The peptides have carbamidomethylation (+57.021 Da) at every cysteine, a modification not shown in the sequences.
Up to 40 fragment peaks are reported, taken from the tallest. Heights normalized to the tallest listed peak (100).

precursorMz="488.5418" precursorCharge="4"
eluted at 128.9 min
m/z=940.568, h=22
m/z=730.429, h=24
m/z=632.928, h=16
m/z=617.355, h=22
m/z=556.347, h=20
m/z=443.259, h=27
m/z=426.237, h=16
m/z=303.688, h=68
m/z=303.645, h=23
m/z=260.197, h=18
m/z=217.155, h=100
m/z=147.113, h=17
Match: KISNIQDVLPLLEEVLK
Est. probability: 0.90
Molecular formula: C89H155N21O27
Matched intensity: 44%
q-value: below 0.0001
Protein match: Chaperonin GroEL (groEL, Q8CWW6)
Residues: 224-240
Observed mass: 1950.138 Da
Order taken from the database: K1-N4, Q6-L9, P10-L11, E13-V15
Annotated peaks:
147.113,y1
260.197,y2
426.237,b4-NH3
443.259,b4
556.347,b5
617.355,y5
730.429,y6
940.568,y8

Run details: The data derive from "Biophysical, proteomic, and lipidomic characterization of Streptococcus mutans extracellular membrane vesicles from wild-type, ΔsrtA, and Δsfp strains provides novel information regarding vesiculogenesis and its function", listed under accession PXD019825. The material is from Streptococcus mutans serotype C. Recorded for this sample: material: cytoplasmic membrane; medium: Terleckyj defined medium; genotype: wild type. The enzyme used for digestion was trypsin. The measurements were made on Q Exactive HF.